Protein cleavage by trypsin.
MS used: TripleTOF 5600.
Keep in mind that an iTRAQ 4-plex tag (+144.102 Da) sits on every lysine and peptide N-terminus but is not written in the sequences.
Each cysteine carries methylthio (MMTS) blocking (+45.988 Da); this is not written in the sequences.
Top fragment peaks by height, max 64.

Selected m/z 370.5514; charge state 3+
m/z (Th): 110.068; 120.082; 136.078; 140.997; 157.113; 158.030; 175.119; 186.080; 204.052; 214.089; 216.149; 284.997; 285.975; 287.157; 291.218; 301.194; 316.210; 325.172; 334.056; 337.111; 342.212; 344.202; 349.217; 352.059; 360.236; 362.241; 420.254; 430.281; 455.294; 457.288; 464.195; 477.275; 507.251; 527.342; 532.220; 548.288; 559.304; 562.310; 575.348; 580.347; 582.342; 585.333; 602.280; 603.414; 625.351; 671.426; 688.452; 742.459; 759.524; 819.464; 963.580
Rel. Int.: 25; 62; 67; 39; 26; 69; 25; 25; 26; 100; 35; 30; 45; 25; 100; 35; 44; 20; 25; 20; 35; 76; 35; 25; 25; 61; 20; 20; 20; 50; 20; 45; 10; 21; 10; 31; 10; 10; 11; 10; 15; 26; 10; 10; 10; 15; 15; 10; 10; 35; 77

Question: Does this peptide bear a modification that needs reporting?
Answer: No, none to report.

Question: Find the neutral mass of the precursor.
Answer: Subtract 1.00728 from the m/z and multiply the result by 3: 1108.632 Da.

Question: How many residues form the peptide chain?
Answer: It contains 8 residues.

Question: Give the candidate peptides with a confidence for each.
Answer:
- AQIAGYAK, probability 95%

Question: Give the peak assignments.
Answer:
136.08 → immonium Y
216.15 → b(1)
291.22 → y(1)
316.21 → a(2)
344.20 → b(2)
457.29 → b(3)
582.34 → y(4)
819.46 → b(7)

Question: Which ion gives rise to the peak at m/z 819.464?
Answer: m/z 819.464 represents b(7), namely the first 7 residues (AQIAGYA), charge 1+.

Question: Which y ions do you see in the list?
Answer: y1 and y4.

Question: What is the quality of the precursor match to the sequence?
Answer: m/z (calc) = 370.5568; error = -14.4 ppm.